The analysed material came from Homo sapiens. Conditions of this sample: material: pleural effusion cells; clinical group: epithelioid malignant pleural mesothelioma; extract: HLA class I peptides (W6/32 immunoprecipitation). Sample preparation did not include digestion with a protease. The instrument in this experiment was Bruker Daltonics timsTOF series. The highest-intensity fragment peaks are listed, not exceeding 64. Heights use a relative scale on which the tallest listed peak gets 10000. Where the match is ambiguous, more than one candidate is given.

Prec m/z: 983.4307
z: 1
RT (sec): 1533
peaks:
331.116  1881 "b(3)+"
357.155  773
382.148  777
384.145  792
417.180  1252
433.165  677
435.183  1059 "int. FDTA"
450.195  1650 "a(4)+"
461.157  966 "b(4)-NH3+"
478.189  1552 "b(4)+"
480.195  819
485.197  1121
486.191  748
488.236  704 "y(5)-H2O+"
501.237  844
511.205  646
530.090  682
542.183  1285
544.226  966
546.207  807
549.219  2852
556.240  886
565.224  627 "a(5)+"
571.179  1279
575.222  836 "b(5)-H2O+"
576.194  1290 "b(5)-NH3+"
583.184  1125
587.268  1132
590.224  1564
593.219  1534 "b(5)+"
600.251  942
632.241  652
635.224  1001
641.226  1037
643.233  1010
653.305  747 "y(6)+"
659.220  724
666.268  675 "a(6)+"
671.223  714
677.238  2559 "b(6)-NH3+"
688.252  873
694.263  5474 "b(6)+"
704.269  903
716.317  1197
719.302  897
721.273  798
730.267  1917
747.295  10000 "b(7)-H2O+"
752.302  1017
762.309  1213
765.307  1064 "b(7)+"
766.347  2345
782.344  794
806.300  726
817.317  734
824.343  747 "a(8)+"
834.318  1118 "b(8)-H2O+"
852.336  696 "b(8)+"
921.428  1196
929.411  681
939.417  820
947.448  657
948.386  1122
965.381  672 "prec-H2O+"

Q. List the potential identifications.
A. {"SENFDTASL": 0.85, "FTNDDTASI": 0.10}

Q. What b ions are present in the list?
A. b3, b4, b5, b6, b7 and b8.

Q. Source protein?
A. Rab GTPase-binding effector protein 1 (RABEP1, Q15276), residues 449 to 457.

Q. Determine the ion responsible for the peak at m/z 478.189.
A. m/z 478.189 represents b(4)+, namely the first 4 residues (SENF), charge 1+.

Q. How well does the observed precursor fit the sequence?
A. Theoretical m/z 983.4316; mass error -0.9 ppm.